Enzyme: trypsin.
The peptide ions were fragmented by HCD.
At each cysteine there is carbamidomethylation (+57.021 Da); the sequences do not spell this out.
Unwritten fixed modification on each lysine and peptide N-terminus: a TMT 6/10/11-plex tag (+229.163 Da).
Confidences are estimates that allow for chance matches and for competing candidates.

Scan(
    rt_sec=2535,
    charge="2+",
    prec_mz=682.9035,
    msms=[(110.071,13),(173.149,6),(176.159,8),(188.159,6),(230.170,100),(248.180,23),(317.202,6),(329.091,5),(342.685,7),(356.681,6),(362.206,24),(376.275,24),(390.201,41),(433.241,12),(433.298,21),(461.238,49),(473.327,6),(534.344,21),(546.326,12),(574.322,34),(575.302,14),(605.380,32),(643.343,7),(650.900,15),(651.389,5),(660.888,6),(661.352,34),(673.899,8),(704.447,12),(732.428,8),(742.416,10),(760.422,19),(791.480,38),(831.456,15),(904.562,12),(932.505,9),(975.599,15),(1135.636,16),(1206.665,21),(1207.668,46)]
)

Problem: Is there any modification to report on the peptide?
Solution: No, nothing to report.

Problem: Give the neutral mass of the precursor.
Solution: From (m/z − 1.00728) × 2 we get 1363.792 Da.

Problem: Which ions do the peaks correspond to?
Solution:
376.275: y1 +K
433.298: y2 +G
534.344: y3 +T
605.380: y4 +A
704.447: y5 +V
791.480: y6 +S
904.562: y7 +I
975.599: y8 +A
390.201: b1 +C
461.238: b2 +A
574.322: b3 +I
661.352: b4 +S
760.422: b5 +V
831.456: b6 +A
932.505: b7 +T
643.343: b4-H2O
742.416: b5-H2O
362.206: a1
433.241: a2
546.326: a3
732.428: a5
673.899: parent-H2O++
230.170: tag ion

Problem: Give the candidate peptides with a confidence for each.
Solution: {"CAISVATGK": "99%"}

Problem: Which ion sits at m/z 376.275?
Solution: Ion: y1. m/z: 376.275. Corresponds to the last residue (K), charge 1+.

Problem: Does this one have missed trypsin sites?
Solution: No missed cleavages.

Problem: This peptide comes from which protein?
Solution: Testis-specific Y-encoded-like protein 4 (Tspyl4, Q8VD63, Mus musculus), residues 150 to 158.